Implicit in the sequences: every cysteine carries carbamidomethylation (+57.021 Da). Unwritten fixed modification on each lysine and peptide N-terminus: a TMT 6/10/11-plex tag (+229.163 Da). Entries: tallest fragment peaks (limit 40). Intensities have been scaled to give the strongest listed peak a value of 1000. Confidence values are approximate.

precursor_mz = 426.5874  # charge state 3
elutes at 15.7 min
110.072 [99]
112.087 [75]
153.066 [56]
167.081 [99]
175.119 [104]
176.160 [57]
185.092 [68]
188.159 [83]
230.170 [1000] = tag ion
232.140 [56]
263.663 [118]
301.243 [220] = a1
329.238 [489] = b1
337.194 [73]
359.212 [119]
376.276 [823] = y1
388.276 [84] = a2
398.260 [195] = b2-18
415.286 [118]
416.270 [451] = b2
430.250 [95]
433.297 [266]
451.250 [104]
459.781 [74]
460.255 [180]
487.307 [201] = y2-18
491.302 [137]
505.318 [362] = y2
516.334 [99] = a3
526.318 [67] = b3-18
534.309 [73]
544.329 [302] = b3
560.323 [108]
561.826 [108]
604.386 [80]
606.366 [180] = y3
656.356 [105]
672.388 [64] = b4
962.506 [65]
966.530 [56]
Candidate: VSQQTEK, probability 99%
Molecular formula: C49[13C]8H98N12[15N]2O18
Monoisotopic mass: 1276.7393 Da
Mass error: +0.9 ppm
Bonds covered: 6 of 6
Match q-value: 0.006
Observed mass: 1276.740 Da
Stretches of unproven order: none

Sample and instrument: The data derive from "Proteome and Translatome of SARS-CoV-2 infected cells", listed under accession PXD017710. Species of origin: Homo sapiens. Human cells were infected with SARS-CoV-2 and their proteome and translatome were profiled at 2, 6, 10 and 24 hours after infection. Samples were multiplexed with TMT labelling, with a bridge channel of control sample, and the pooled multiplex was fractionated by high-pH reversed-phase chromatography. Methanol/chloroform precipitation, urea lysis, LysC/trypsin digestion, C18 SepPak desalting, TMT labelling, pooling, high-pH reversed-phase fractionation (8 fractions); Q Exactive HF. Sample details: run type: fraction series; material: cells; fraction: 3. The peptides come from proteins digested with trypsin. Mass spectrometer: Q Exactive HF. Fragmentation method: HCD.